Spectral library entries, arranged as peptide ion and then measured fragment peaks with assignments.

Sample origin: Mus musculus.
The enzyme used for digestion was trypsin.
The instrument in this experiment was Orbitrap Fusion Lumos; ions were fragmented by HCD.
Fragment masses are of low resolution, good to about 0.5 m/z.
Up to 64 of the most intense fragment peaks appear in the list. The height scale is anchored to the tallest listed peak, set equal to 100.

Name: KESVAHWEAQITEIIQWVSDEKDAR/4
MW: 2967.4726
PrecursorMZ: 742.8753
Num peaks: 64
129.05 48
130.00 14
159.07 79 Imm-W
160.16 15
175.10 11 y1
185.12 12
230.93 13
242.06 10
246.25 88 y2
258.13 19 b2
288.21 11
299.00 29
300.06 14
301.01 26
344.60 14
355.11 12
356.25 12
360.13 12
410.84 13 y7²⁺ or b7-H2O²⁺
416.09 15
419.87 27 b7²⁺
460.09 15
484.41 62 b8²⁺
489.55 12 y4
503.93 17
519.97 30 b9²⁺
535.45 21
584.01 72 b10²⁺
584.98 15
599.42 22
608.90 23
632.12 24
640.58 44 b11²⁺
652.37 30 b6
673.73 23
674.55 25
733.31 61 y6
734.34 58
738.99 100
755.59 62 b13²⁺
812.16 64 b14²⁺
820.43 47 y7
821.47 32
845.74 77 y14²⁺
846.59 33
868.76 38 b15²⁺
902.30 55 y15²⁺
904.95 48
919.47 27 y8
932.38 28 b16²⁺ or b24³⁺
933.01 30
947.83 48 y24³⁺
1001.86 33 y17²⁺
1002.59 15
1017.14 11
1026.18 14
1066.97 19
1076.99 11
1105.47 27 y9
1106.57 23 y9 M+1
1233.52 22 y10
1234.81 22
1445.83 31
1446.71 11
ID confidence: 99%

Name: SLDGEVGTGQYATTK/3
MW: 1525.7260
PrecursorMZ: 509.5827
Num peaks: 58
129.04 25 y1-H2O
130.05 12
136.13 11 Imm-Y
147.10 10 y1
173.07 100 a2
174.08 9
201.11 25 b2
217.05 6
246.24 5
248.13 8 y2
284.19 5
292.21 7 y5²⁺
302.05 34
303.10 6
340.25 6
349.19 10 y3
371.00 6
373.03 6 b4
420.21 13 y4
427.23 12
454.56 10
476.14 11
492.13 10
499.88 27
501.07 11
504.17 12
583.33 26 y5
584.27 10 y5 M+1
608.12 8
646.03 11
646.94 6
654.93 17 y13-H2O²⁺
655.81 9
658.24 11 b7
701.40 5
711.30 8 y6
725.41 7
741.17 6
768.36 19 y7
769.24 9 y7 M+1
833.49 3
869.35 5 y8
888.49 4
889.43 5
890.33 5
891.43 3
901.37 2
908.36 24
909.46 10
910.49 2
926.42 17 y9
927.49 9 y9 M+1
1007.55 10
1008.52 4
1025.52 3 y10
1026.46 3
1066.36 2
1081.73 2
ID confidence: 99%